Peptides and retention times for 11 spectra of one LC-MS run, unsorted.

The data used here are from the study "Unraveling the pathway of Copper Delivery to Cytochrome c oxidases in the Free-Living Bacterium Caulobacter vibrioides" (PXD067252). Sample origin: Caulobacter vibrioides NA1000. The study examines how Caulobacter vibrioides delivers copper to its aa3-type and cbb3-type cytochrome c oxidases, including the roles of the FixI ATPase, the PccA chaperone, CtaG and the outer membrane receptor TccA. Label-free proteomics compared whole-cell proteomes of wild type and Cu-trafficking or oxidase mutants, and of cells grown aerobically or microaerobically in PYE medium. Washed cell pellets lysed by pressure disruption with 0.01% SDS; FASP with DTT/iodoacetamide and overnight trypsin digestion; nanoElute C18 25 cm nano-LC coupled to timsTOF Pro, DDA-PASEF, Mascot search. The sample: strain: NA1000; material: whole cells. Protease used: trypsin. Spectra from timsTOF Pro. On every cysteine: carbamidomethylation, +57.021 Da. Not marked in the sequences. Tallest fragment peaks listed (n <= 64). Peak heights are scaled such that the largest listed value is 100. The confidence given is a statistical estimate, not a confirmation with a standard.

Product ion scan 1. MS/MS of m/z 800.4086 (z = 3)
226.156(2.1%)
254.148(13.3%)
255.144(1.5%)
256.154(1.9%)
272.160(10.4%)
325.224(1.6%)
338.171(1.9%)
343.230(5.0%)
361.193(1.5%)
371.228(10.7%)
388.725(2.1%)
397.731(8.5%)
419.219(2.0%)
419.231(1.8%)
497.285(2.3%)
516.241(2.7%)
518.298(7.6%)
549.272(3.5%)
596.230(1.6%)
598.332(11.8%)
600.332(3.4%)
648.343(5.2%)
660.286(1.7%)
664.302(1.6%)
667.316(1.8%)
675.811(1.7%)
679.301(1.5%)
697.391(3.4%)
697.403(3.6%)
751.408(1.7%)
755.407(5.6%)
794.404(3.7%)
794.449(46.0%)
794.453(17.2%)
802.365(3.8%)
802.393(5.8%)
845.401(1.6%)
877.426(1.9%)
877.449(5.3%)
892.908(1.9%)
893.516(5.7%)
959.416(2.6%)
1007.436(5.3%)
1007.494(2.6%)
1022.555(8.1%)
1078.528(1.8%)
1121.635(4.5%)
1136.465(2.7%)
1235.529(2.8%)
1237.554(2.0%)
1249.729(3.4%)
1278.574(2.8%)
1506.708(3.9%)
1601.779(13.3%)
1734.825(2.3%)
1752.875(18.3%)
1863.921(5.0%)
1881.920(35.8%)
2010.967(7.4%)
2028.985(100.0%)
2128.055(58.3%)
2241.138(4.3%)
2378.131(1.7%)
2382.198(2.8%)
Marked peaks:
- 497.285: y5
- 598.332: y6 +T
- 697.403: y7 +V
- 794.453: y8 +P
- 397.731: y8^2
- 893.516: y9 +V
- 1022.555: y10 +E
- 1121.635: y11 +V
- 1249.729: y12 +K
- 697.391: y14^2 +GS
- 1752.875: y17 +DED
- 1881.920: y18 +E
- 2028.985: y19 +F
- 2128.055: y20 +V
- 2241.138: y21 +I
- 272.160: b3 +GTI
- 371.228: b4 +V
- 518.298: b5 +F
- 1278.574: b12
- 1506.708: b14 +VE
- 388.725: y8-18^2
- 1863.921: y18-18
- 2010.967: y19-18
- 254.148: b3-18
- 794.404: prec-18^3
Best hit: GTIVFEDEDGSKVEVPVTGGHVK [0.99]
Recorded at 33.5 min

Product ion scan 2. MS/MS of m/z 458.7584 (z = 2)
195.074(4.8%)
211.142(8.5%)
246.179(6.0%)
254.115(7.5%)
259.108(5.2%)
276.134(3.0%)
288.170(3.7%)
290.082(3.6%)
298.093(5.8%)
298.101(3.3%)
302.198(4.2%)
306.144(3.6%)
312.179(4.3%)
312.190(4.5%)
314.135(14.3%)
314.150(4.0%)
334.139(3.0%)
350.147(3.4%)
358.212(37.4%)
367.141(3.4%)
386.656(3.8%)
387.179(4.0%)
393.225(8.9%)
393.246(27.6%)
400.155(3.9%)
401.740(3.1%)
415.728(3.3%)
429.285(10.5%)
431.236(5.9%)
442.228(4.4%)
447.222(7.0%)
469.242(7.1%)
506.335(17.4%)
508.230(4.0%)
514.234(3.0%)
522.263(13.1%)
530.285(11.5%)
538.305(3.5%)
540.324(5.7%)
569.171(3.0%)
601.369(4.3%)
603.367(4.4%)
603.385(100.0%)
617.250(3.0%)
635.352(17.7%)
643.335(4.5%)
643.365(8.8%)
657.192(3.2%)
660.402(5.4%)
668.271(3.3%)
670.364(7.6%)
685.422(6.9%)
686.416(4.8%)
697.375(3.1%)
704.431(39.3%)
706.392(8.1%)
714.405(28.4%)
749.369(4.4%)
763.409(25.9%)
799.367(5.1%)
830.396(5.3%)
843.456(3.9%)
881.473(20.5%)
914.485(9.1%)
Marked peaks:
- 246.179: y2 +VK
- 393.246: y3 +F
- 506.335: y4 +L
- 603.385: y5 +P
- 302.198: y5^2
- 704.431: y6 +T
- 314.135: b3 +DPT
- 686.416: y6-18
- 195.074: b2-18
- 312.190: TPL internal
- 358.212: PLF internal
Best hit: DPTPLFVK [0.99]
Recorded at 33.6 min

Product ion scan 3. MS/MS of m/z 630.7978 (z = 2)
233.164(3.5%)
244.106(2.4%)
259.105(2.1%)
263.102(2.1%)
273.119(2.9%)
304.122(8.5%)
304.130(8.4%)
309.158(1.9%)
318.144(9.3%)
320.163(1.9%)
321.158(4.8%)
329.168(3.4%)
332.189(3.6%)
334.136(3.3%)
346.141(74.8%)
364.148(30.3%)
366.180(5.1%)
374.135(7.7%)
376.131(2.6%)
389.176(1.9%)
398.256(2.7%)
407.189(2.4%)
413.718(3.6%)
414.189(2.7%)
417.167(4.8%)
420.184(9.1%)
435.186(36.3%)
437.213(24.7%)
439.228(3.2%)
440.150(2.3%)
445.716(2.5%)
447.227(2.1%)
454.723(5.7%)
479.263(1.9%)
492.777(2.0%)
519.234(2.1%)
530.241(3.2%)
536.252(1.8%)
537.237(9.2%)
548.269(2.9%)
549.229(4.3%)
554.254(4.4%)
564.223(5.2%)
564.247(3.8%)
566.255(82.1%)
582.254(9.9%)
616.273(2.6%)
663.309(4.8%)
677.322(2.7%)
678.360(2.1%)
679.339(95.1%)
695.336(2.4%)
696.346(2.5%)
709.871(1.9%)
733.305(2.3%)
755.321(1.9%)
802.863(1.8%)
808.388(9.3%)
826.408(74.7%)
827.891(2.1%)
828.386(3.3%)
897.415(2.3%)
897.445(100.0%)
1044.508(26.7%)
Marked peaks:
- 437.213: y3 +FDR
- 566.255: y4 +E
- 679.339: y5 +I
- 826.408: y6 +F
- 897.445: y7 +A
- 1044.508: y8 +F
- 364.148: b3 +DTF
- 435.186: b4 +A
- 582.254: b5 +F
- 695.336: b6 +I
- 273.119: y2-17
- 420.184: y3-17
- 549.229: y4-17
- 346.141: b3-18
- 564.247: b5-18
- 677.322: b6-18
- 407.189: a4
- 263.102: FD internal
- 366.180: FAF internal
- 479.263: FAFI internal
Best hit: DTFAFIEFDR [0.99]
Recorded at 43.3 min

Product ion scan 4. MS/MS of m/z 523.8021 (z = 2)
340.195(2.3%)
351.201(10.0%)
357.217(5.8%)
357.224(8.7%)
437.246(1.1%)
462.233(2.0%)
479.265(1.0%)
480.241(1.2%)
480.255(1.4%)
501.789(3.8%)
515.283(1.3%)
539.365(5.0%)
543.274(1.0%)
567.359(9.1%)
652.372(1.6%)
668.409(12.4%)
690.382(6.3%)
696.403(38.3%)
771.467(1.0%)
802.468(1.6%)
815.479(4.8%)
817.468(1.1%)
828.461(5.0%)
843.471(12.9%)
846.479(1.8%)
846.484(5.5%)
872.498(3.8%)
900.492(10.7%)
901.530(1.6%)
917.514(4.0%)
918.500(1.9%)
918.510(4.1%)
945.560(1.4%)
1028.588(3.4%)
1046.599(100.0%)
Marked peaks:
- 351.201: y3 +FGK
- 480.241: y4 +E
- 690.382: y6 +PL
- 846.484: y7 +R
- 945.560: y8 +V
- 357.224: b3 +TVR
- 567.359: b5 +PL
- 696.403: b6 +E
- 843.471: b7 +F
- 900.492: b8 +G
- 462.233: y4-18
- 340.195: b3-17
- 437.246: b4-17
- 539.365: a5
- 668.409: a6
- 815.479: a7
- 872.498: a8
- 1046.599: prec
Best hit: TVRPLEFGK [0.99]
Recorded at 25.6 min

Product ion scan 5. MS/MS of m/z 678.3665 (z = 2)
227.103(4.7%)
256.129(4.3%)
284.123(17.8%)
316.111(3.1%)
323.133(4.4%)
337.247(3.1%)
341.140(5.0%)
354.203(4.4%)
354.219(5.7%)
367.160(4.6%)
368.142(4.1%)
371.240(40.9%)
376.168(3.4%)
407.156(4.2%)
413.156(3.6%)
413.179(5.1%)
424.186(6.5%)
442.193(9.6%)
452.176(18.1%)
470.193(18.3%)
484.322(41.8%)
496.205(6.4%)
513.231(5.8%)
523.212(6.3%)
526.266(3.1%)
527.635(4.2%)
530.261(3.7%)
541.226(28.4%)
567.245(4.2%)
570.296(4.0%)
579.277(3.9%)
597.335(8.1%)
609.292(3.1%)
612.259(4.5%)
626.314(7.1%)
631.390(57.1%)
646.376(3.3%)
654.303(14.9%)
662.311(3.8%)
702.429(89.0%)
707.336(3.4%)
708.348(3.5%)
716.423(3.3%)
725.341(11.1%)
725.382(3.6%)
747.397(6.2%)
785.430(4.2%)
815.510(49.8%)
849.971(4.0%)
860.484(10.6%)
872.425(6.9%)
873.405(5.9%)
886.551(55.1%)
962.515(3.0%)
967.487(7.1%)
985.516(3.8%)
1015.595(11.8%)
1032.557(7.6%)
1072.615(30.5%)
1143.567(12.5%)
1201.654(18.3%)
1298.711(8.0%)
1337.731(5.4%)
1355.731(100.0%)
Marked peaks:
- 371.240: y3 +PVR
- 484.322: y4 +L
- 631.390: y5 +F
- 702.429: y6 +A
- 815.510: y7 +L
- 886.551: y8 +A
- 1015.595: y9 +E
- 1072.615: y10 +G
- 1201.654: y11 +E
- 1298.711: y12 +P
- 284.123: b3 +GPE
- 341.140: b4 +G
- 470.193: b5 +E
- 541.226: b6 +A
- 654.303: b7 +L
- 725.341: b8 +A
- 872.425: b9 +F
- 354.219: y3-17
- 323.133: b4-18
- 452.176: b5-18
- 523.212: b6-18
- 707.336: b8-18
- 967.487: b10-18
- 256.129: a3
- 442.193: a5
- 513.231: a6
- 626.314: a7
- 1355.731: prec
- 227.103: PE internal
Best hit: GPEGEALAFLPVR [0.99]
Recorded at 41.6 min

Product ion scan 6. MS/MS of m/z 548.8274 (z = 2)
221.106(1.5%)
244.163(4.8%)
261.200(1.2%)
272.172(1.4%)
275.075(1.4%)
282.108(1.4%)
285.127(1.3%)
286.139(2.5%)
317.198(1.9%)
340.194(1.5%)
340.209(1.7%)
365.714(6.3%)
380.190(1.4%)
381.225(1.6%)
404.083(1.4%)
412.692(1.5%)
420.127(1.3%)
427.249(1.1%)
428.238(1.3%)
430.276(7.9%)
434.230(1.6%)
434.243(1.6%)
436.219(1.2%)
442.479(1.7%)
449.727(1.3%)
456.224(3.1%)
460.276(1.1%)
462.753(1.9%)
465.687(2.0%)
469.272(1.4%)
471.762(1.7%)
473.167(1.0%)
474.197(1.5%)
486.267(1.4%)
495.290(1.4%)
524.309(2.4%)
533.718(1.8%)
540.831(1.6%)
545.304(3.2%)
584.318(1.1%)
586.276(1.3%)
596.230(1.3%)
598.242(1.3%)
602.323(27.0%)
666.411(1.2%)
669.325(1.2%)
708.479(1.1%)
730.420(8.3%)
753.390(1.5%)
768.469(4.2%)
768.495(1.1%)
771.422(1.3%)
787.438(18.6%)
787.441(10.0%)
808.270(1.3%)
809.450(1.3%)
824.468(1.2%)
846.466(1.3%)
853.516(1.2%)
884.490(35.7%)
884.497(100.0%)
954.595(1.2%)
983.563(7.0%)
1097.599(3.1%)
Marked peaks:
- 430.276: y4
- 545.304: y5 +D
- 602.323: y6 +G
- 730.420: y7 +K
- 365.714: y7^2
- 787.441: y8 +G
- 884.497: y9 +P
- 983.563: y10 +V
- 584.318: y6-18
- 286.139: GDL internal
Best hit: IVPGKGDLAAR [0.99]
Recorded at 19.3 min

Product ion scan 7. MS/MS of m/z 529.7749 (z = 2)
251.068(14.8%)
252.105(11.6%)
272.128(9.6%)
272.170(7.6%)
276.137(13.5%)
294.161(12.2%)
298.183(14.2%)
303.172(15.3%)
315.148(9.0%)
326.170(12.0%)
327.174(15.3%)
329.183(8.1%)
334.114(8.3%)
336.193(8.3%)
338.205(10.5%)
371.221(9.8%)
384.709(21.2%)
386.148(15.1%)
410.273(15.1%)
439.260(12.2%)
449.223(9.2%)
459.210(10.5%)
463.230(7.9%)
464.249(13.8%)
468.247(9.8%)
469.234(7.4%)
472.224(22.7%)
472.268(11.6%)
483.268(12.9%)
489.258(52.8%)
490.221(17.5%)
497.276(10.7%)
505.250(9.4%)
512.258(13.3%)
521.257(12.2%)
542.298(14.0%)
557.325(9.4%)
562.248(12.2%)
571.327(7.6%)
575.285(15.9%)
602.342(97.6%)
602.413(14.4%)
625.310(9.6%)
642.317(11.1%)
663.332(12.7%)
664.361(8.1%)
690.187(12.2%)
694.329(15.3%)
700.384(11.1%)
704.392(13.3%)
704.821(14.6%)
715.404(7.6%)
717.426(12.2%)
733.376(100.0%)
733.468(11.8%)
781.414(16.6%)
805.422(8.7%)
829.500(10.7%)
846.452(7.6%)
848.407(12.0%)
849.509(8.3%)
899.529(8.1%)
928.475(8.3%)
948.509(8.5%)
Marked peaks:
- 303.172: y3 +GAR
- 489.258: y4 +W
- 602.342: y5 +I
- 733.376: y6 +M
- 846.452: y7 +L
- 472.268: y8^2 +P
- 326.170: b3 +DPL
- 472.224: y4-17
- 521.257: prec-17^2
Best hit: DPLMIWGAR [0.99]
Recorded at 40.1 min

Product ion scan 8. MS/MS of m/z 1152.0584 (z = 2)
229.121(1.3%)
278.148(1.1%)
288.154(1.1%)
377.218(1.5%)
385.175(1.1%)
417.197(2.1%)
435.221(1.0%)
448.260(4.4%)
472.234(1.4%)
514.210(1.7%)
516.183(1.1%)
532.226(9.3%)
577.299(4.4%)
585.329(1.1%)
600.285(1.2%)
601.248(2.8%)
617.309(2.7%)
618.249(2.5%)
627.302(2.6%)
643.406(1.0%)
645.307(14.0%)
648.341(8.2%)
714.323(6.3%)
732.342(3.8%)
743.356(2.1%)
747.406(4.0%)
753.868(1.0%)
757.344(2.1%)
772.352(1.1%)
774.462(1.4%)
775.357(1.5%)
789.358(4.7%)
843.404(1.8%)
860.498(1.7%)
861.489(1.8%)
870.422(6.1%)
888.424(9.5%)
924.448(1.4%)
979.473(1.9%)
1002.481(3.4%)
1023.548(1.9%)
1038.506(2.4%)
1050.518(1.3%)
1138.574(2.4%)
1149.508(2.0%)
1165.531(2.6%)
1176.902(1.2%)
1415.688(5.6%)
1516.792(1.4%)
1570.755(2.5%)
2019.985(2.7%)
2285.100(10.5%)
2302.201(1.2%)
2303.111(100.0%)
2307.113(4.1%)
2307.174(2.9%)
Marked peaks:
- 278.148: y2 +MK
- 377.218: y3 +V
- 448.260: y4 +A
- 577.299: y5 +E
- 648.341: y6 +A
- 747.406: y7 +V
- 860.498: y8 +I
- 1023.548: y9 +Y
- 1138.574: y10 +D
- 1415.688: y12 +NY
- 229.121: b2 +ID
- 417.197: b4 +TS
- 532.226: b5 +D
- 645.307: b6 +L
- 732.342: b7 +S
- 789.358: b8 +G
- 888.424: b9 +V
- 1002.481: b10 +N
- 1165.531: b11 +Y
- 514.210: b5-18
- 627.302: b6-18
- 714.323: b7-18
- 870.422: b9-18
- 617.309: a6
- 2303.111: prec
Best hit: IDTSDLSGVNYDYIVAEAVMK [0.99]
Recorded at 45.5 min

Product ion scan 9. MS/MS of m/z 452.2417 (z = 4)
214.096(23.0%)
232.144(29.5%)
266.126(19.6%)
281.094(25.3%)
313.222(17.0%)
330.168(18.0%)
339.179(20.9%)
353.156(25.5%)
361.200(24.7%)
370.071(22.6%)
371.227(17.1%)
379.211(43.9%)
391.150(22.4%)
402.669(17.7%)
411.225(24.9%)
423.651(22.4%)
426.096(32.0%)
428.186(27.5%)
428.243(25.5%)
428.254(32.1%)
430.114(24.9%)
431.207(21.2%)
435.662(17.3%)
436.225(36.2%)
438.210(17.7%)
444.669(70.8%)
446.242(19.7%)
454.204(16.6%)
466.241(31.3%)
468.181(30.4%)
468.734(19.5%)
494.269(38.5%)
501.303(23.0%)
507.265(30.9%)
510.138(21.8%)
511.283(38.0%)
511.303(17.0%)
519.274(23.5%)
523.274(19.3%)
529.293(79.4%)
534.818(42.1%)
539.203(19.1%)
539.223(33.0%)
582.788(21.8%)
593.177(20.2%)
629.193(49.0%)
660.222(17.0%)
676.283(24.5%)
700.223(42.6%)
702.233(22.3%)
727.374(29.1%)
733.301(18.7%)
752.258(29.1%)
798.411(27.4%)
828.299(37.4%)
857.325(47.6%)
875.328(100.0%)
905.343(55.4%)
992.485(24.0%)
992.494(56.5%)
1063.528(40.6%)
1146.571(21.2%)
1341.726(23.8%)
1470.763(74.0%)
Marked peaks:
- 727.374: y6
- 798.411: y7 +A
- 992.494: y9 +GH
- 1063.528: y10 +A
- 582.788: y11^2 +T
- 313.222: b3 +KAI
- 428.254: b4 +D
- 529.293: b5 +T
- 371.227: y3-17
- 1146.571: y11-18
- 411.225: b4-17
- 511.283: b5-18
- 501.303: a5
- 266.126: AGH internal
- 330.168: IDT internal
- 353.156: SHQ internal
- 379.211: HQL internal
- 466.241: SHQL internal
- 468.181: DSHQ internal
Best hit: KAIDTITAGHADSHQLK [0.99]
Recorded at 20.9 min

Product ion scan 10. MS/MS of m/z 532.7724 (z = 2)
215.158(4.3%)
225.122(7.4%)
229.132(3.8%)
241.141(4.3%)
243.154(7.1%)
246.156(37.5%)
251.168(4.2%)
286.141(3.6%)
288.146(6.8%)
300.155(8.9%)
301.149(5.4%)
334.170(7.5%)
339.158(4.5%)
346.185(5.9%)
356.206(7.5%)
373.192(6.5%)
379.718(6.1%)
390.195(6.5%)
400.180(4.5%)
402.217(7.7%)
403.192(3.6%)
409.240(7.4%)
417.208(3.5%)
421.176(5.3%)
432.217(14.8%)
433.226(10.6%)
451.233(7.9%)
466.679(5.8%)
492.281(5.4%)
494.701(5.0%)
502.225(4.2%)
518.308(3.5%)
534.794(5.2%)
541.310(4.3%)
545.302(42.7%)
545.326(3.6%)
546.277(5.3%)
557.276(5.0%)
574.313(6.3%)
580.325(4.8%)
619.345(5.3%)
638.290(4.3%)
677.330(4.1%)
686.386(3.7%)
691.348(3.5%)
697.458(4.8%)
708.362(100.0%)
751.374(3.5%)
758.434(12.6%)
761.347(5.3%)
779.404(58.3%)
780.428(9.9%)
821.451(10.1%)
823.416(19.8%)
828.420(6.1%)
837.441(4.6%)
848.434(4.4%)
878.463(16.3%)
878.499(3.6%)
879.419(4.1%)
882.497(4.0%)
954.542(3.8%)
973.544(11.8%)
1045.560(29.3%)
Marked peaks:
- 246.156: y2 +AR
- 432.217: y4 +AD
- 545.302: y5 +I
- 708.362: y6 +Y
- 779.404: y7 +A
- 878.463: y8 +V
- 286.141: b3 +GEV
- 229.132: y2-17
- 691.348: y6-17
- 502.225: b5-18
- 300.155: EVA internal
Best hit: GEVAYIADAR [0.99]
Recorded at 25.8 min

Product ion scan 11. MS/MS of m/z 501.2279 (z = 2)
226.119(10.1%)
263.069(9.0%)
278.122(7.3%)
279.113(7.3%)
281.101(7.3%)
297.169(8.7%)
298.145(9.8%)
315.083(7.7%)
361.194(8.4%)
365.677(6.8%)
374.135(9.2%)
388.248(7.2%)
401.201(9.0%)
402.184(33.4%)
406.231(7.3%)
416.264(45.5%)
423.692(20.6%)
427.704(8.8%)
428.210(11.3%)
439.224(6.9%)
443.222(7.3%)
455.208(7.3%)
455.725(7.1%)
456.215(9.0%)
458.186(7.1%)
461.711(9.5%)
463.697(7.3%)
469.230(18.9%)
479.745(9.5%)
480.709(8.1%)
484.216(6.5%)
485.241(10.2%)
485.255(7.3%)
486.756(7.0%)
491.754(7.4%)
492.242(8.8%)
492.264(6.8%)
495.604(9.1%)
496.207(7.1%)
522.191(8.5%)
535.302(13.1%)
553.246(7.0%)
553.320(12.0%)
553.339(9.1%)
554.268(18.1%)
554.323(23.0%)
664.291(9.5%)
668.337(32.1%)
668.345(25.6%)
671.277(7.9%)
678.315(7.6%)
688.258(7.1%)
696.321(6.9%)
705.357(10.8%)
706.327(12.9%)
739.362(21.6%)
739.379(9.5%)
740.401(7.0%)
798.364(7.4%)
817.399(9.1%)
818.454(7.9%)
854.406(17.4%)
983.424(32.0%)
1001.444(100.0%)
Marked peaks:
- 416.264: y3 +LQR
- 553.320: y4 +H
- 668.345: y5 +D
- 739.379: y6 +A
- 854.406: y7 +D
- 427.704: y7^2
- 263.069: b2 +M(ox)D
- 361.194: y6-18^2
- 522.191: b5-64
- 1001.444: prec
Best hit: M(ox)DADHLQR [0.99]
Recorded at 11.9 min